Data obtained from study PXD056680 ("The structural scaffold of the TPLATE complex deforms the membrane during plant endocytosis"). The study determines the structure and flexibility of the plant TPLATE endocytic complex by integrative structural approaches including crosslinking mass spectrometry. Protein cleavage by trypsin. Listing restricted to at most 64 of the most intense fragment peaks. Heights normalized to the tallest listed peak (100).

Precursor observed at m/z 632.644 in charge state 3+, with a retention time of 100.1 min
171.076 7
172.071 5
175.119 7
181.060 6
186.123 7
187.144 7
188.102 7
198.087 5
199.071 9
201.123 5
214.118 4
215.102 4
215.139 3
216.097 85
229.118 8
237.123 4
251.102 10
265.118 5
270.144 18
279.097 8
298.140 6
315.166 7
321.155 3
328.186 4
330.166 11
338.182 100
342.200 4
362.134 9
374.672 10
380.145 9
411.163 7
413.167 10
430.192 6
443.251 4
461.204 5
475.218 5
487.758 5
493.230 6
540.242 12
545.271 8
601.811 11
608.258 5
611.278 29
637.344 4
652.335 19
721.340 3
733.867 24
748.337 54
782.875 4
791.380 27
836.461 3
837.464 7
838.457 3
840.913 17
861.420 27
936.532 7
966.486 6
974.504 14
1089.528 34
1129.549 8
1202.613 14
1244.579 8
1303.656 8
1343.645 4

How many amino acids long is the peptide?
Number of residues: 16.

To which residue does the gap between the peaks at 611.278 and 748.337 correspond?
The interval measures 137.059 and matches histidine (H), residue mass 137.059.

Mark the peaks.
mz,ion
175.119,y1
186.123,NV-CO internal
187.144,TI-CO internal
188.102,a2
198.087,b2-H2O
199.071,b2-NH3
201.123,ID-CO internal
214.118,NV internal
215.102,VD internal
215.139,TI internal
216.097,b2
229.118,ID internal
237.123,YT-CO internal
251.102,DY-CO internal
265.118,YT internal
279.097,DY internal
298.140,b3-NH3
315.166,b3
321.155,y2-NH3
330.166,TID internal
338.182,y2
342.200,IDL internal
362.134,DYT-H2O internal
374.672,y6^2
380.145,DYT internal
411.163,HASD internal
413.167,b4-NH3
430.192,b4
443.251,TIDL internal
487.758,y8^2
493.230,DYTI internal
540.242,y4
545.271,y9^2
601.811,y10^2
611.278,y5
652.335,y11^2
733.867,y12^2
748.337,y6
791.380,y13^2
840.913,y14^2
861.420,y7
974.504,y8
1089.528,y9
1202.613,y10
1303.656,y11

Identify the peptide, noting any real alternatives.
#1 TNVDYTIDLLHASDYR (confidence 99%)

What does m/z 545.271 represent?
m/z 545.271, ion y9^2, the last 9 residues (DLLHASDYR), charge 2+.